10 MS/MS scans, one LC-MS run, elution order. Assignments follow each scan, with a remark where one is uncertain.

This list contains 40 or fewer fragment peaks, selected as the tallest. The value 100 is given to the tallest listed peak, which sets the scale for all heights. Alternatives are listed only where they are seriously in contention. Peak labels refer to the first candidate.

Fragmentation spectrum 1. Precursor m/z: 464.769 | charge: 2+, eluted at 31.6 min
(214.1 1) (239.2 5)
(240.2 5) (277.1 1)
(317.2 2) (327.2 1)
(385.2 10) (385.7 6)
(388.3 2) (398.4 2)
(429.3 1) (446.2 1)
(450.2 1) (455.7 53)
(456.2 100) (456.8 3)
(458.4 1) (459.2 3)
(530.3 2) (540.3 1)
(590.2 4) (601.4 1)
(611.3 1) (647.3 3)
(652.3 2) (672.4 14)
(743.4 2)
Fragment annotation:
ion	m/z
y3	317.2
y4	388.3
y5	459.2
y8	672.4
b3-NH3	239.2
parent-H2O 2+	455.7
parent-NH3 2+	456.2
Candidates, best first:
* LAAAAAAAAAR isolated at M+1 [40%]
* IAAAAAAAAAR isolated at M+1 [40%]
* AALAAAAAAAR isolated at M+1 [5%]

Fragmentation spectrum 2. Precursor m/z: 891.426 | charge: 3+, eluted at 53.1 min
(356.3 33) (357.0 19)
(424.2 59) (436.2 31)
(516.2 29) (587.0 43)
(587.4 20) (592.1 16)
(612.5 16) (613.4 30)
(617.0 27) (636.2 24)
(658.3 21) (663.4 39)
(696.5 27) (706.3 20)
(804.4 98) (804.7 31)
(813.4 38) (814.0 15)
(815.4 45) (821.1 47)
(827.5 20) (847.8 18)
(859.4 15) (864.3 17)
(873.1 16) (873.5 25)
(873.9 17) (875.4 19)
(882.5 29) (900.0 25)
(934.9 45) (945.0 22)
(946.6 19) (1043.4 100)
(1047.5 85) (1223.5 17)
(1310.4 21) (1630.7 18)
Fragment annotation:
ion	m/z
y4	436.2
y8	804.4
y9	875.4
y10	946.6
y11	1043.4
y17 2+	813.4
b8	663.4
b10 2+	424.2
b12	1047.5
b18 2+	815.4
b19 2+	864.3
b21 2+	934.9
y27-H2O 2+	1223.5
Candidates, best first:
* HAVAAAAAP(ox)AAEPANNDAPAAPSLAGM(ox)GR [35%]
* other [65%]

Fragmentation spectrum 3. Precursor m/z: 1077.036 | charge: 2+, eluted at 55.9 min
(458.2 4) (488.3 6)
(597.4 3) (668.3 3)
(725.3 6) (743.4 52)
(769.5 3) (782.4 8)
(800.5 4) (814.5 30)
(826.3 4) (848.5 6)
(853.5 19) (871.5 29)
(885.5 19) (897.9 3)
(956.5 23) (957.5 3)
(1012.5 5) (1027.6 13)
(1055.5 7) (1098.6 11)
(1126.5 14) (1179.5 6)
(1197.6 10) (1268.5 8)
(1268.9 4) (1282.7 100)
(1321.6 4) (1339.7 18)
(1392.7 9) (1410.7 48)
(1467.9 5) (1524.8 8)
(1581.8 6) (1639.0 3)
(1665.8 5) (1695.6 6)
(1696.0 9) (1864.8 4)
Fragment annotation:
ion	m/z
y6	488.3
y10	814.5
y11	885.5
y12	956.5
y13	1027.6
y14	1098.6
y16	1282.7
y18	1410.7
y19	1467.9
y20	1524.8
y21	1581.8
y22	1639.0
y23	1696.0
y23 2+	848.5
y24 2+	897.9
b5	458.2
b11	800.5
b12	871.5
b14	1055.5
b15	1126.5
b16	1197.6
b17	1268.5
b18	1339.7
b22	1665.8
b9-H2O	668.3
b10-H2O	725.3
b11-H2O	782.4
b12-H2O	853.5
b16-H2O	1179.5
b18-H2O	1321.6
b19-H2O	1392.7
y9 or b10	743.4
y12 iso1	957.5
Candidates, best first:
* AGVMVGGGGGGAP(ox)AAAAAAP(ox)AAGAAAAK [40%]
* other [60%]

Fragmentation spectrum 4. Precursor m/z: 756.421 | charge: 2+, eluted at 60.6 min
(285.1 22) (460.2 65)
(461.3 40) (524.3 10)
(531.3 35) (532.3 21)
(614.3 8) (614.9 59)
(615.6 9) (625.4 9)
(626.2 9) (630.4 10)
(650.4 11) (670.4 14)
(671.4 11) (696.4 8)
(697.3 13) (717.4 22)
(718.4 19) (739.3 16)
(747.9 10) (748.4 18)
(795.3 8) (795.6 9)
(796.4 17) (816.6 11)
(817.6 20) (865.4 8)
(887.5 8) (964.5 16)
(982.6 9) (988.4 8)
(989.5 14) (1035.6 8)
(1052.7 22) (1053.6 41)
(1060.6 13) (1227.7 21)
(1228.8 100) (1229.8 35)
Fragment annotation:
ion	m/z
y4	460.2
y5	531.3
y6	630.4
y7	717.4
y8	816.6
y9	887.5
y10	988.4
y13	1227.7
y13 2+	614.3
b4	285.1
b7	524.3
b8	625.4
b9	696.4
b10	795.6
b13	1052.7
b11-NH3	865.4
Candidates, best first:
* AAAAPAATAVSVAP(ox)SLK [70%]
* other [30%]

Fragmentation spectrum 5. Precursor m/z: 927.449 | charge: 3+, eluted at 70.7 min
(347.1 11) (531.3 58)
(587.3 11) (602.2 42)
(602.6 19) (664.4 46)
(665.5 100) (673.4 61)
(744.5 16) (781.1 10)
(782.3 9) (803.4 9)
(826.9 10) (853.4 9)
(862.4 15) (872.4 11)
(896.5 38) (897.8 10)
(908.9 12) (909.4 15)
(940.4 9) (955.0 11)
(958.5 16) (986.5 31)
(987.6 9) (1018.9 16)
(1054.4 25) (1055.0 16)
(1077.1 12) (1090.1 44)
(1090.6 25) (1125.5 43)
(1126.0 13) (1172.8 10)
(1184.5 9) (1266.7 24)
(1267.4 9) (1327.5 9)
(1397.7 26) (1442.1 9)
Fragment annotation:
ion	m/z
y3	347.1
y5	531.3
y6	602.2
y7	673.4
y8	744.5
y10	872.4
y12	986.5
b15	1184.5
b18	1397.7
b21 2+	826.9
b22 2+	862.4
b23 2+	897.8
b25 2+	955.0
b27 2+	1018.9
b28 2+	1054.4
b29 2+	1090.1
b30 2+	1125.5
b22-H2O 2+	853.4
y12 iso1	987.6
Candidates, best first:
* MAAMPVGGGGGGAVAAAAP(ox)AAAAGGGAAAAP(ox)AAEK [40%]
* other [60%]

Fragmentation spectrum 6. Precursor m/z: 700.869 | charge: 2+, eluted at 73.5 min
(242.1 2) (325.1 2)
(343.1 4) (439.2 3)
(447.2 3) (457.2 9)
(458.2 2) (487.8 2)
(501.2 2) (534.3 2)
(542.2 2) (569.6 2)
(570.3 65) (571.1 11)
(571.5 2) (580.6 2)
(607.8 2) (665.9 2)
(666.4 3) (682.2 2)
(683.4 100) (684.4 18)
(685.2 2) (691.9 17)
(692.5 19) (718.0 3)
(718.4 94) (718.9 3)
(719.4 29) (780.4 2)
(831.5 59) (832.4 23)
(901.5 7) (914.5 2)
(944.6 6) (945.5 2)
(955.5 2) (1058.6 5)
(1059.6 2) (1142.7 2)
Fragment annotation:
ion	m/z
y5	447.2
y6	534.3
y8	718.4
y9	831.5
y10	944.6
y11	1058.6
b3	242.1
b4	343.1
b5	457.2
b6	570.3
b7	683.4
b8	780.4
y12-NH3	1142.7
b4-H2O	325.1
b5-H2O	439.2
b7-NH3	666.4
a6	542.2
parent-H2O 2+	691.9
b5 iso1	458.2
b6 iso1	571.1
b7 iso1	684.4
y9 iso1	832.4
y10 iso1	945.5
y11 iso1	1059.6
Candidates, best first:
* (fo)-AAATNIIPSSTGAAK [90%]
Elemental formula: C59H101N17O22
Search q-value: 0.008

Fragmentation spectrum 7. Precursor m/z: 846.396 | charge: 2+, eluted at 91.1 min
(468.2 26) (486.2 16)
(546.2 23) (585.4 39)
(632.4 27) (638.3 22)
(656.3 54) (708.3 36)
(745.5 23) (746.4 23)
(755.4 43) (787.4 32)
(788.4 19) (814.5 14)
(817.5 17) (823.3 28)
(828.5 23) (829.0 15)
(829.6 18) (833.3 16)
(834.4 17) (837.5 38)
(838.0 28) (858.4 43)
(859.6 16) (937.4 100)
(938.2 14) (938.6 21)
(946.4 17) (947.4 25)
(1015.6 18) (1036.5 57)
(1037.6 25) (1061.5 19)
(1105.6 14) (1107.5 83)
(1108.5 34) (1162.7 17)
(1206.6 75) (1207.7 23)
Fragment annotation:
ion	m/z
y6	708.3
y7	823.3
y8	937.4
y9	1036.5
y10	1107.5
y11	1206.6
b5	486.2
b6	585.4
b7	656.3
b8	755.4
b5-H2O	468.2
b7-H2O	638.3
parent-H2O 2+	837.5
y9 iso1	1037.6
y10 iso1	1108.5
y11 iso1	1207.7
Candidates, best first:
* EGAEVVAVNDPFCDVK [90%]
Elemental formula: C73H114N18O26S

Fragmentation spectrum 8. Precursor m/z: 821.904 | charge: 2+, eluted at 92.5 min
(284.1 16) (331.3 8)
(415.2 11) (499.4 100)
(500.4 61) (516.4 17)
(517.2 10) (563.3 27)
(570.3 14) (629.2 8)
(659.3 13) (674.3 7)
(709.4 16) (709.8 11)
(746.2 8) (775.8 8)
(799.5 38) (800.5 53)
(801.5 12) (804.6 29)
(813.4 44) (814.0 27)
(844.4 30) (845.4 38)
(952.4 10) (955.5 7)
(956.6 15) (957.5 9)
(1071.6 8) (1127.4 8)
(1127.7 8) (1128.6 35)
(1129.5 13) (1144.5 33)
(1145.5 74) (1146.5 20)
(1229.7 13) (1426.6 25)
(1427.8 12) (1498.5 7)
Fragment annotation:
ion	m/z
y3	331.3
y5	499.4
y6	570.3
y8	799.5
y10	955.5
y12	1127.7
b3	284.1
b4	415.2
b5	516.4
b9	844.4
b12	1144.5
Candidates, best first:
* (fo)-VVGMTGDGVNDAPALAK [90%]
Elemental formula: C69H115N19O25S
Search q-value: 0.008
Species: Prymnesium parvum

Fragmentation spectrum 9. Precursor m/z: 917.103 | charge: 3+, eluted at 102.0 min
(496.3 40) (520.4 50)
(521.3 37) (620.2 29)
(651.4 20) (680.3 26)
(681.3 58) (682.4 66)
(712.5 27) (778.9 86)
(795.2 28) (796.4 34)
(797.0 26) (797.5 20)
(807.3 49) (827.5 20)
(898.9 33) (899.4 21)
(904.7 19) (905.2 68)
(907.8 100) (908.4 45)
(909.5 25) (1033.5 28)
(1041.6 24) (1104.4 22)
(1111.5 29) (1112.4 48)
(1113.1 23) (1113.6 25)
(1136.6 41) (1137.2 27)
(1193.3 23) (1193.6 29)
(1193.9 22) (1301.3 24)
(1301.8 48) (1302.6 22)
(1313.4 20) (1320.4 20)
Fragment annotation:
ion	m/z
y5	620.2
y11	1301.8
y11 2+	651.4
y14 2+	778.9
y15 2+	807.3
b12	1136.6
b13	1193.6
y9-H2O	1111.5
b23-H2O 2+	1113.1
b24-H2O 2+	1193.3
y11 iso1	1302.6
Candidates, best first:
* HTGPGVLSMANAGPGTN(deam)GSQFFLC(cam)TVK [50%]
* other [50%]

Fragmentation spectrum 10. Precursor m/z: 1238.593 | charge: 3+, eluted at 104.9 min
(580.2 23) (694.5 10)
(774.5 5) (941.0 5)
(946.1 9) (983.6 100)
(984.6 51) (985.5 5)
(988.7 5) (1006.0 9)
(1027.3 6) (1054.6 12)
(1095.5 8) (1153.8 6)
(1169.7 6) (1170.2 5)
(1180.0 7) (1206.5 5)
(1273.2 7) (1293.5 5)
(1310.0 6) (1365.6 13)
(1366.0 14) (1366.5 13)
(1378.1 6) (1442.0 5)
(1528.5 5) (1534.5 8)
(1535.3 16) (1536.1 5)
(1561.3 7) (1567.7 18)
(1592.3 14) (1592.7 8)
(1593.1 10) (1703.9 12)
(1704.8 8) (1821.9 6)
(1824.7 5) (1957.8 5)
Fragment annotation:
ion	m/z
y9	983.6
y10	1054.6
y11	1169.7
y30 2+	1567.7
b6	580.2
b8	774.5
b17	1703.9
b27 2+	1366.0
y9 iso1	984.6
b17 iso1	1704.8
Candidates, best first:
* GEAPPQPPPPPSPEDPLPEVEAEDADAPPSEVDVLK isolated at M+1 [60%]
* other [40%]

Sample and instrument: Origin (species): Prymnesium parvum. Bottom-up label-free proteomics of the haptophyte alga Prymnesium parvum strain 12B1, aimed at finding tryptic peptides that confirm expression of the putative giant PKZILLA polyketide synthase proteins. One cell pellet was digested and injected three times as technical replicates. The sample: strain: 12B1; material: lyophilized cell pellet; extract: tryptic peptides (urea/SDS lysate). Proteolysis was carried out with trypsin. MS instrument: Orbitrap Fusion | fragmentation: CID. Fragments were measured at unit resolution, so match them within 0.5 m/z.